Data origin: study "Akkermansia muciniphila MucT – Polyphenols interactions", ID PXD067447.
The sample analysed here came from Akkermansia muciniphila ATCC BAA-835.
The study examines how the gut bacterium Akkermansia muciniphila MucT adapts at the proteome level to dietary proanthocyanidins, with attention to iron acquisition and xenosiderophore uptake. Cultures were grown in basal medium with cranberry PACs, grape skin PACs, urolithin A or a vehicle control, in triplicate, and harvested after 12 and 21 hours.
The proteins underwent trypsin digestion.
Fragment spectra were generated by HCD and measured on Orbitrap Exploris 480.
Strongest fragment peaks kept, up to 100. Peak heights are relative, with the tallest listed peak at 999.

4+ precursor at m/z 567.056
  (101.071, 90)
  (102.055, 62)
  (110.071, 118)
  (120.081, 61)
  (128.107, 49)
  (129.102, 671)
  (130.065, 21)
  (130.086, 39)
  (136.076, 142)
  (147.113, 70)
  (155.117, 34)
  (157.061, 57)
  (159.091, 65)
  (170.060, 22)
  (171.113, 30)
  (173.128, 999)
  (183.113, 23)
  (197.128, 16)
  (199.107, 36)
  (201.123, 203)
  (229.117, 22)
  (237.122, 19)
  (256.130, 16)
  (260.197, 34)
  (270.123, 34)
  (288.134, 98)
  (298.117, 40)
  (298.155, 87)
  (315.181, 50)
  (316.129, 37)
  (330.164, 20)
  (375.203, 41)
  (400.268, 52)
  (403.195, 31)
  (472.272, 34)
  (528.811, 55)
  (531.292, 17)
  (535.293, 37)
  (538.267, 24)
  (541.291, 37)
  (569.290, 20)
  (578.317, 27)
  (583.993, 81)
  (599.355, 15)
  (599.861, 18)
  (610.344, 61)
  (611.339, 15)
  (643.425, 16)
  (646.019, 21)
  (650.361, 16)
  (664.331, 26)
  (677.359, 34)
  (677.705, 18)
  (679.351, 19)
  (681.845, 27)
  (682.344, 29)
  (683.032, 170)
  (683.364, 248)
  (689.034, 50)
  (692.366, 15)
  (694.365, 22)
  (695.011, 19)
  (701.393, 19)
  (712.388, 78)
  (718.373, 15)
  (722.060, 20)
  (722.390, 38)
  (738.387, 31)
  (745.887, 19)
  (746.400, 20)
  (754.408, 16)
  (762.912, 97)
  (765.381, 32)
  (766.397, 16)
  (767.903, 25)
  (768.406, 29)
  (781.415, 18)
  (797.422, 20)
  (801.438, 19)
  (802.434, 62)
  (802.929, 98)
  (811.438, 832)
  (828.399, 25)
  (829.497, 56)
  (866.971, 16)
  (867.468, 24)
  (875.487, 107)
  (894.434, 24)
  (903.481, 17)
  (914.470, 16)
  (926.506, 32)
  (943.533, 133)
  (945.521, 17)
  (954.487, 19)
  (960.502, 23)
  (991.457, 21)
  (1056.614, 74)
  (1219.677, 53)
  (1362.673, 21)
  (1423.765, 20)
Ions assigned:
- 147.113: y1 +K
- 260.197: y2 +L
- 643.425: y5 +RVQ
- 829.497: y7 +GE
- 943.533: y8 +N
- 472.272: y8++
- 315.181: y8+++
- 1056.614: y9 +L
- 528.811: y9++
- 1219.677: y10 +Y
- 610.344: y10++
- 1423.765: y12 +GF
- 712.388: y12++
- 762.912: y13++ +T
- 811.438: y14++ +P
- 541.291: y14+++
- 875.487: y15++ +K
- 583.993: y15+++
- 646.019: y16+++ +W
- 689.034: y17+++ +E
- 722.060: y18+++ +V
- 201.123: b2 +TV
- 330.164: b3 +E
- 129.102: y1-H2O
- 130.086: y1-NH3
- 926.506: y8-NH3
- 802.434: y14-H2O++
- 802.929: y14-NH3++
- 866.971: y15-NH3++
- 183.113: b2-H2O
- 173.128: a2
- 171.113: int PT-CO
- 199.107: int PT
- 229.117: int VE
- 256.130: int PTG
- 288.134: int EW-CO
- 298.117: int EW-H2O
- 316.129: int EW
- 403.195: int PTGF
- 538.267: int FYLN
- 101.071: Q immonium
- 102.055: E immonium
- 120.081: F immonium
- 136.076: Y immonium
- 159.091: W immonium
- 722.390: y18+++ iso1
- 867.468: y15-NH3++ iso1
Ranked matches:
- TVEWKPTGFYLNGERVQLK | 0.99
Mods: none | Theoretical neutral mass: 2264.1954 Da | From protein: Glycoside hydrolase family 2 sugar binding (Amuc_0290, B2UMS6) | Residues: 449-467